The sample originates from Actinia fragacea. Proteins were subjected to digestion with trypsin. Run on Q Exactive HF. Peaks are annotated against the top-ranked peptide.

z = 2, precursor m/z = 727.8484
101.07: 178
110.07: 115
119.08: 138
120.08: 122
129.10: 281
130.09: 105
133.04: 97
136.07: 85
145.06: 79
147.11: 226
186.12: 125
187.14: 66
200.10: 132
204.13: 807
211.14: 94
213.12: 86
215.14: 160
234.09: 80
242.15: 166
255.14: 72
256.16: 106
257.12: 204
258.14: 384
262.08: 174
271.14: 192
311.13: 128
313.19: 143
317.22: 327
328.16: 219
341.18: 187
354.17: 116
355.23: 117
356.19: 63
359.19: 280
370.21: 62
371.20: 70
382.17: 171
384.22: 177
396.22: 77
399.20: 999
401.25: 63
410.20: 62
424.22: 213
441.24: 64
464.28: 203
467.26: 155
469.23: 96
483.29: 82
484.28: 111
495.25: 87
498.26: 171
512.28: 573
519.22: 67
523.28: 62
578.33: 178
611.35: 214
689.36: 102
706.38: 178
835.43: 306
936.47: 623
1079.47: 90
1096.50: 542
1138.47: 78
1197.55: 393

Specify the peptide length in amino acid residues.
Residues: 13.

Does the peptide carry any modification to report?
Yes, list carbamidomethylation on C5.

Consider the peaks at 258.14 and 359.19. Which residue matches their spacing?
The observed gap, 101.05, agrees with the residue mass of threonine (T), 101.05.

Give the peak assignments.
147.11 [y1] | 204.13 [y2] | 317.22 [y3] | 464.28 [y4] | 578.33 [y5] | 706.38 [y6] | 835.43 [y7] | 936.47 [y8] | 1096.50 [y9] | 1197.55 [y10] | 145.06 [b2] | 258.14 [b3] | 359.19 [b4] | 519.22 [b5] | 1138.47 [b10] | 129.10 [y1-H2O] | 130.09 [y1-NH3] | 186.12 [y2-H2O] | 689.36 [y6-NH3] | 1079.47 [y9-NH3] | 341.18 [b4-H2O] | 187.14 [int(LT-CO)] | 215.14 [int(LT)] | 234.09 [int(TC(cam)-CO)] | 262.08 [int(TC(cam))] | 101.07 [Q immonium] | 120.08 [F immonium] | 133.04 [C(cam) immonium]

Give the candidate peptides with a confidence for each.
SGLTC(cam)TEQNFIGK (99%)

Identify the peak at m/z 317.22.
m/z: 317.22 | Ion: y3 | Description: the last 3 residues (IGK), charge 1+

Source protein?
S-formylglutathione hydrolase (LOC116303122, A0A6P8IPS6, Actinia tenebrosa), residues 52 to 64.

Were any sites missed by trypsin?
None.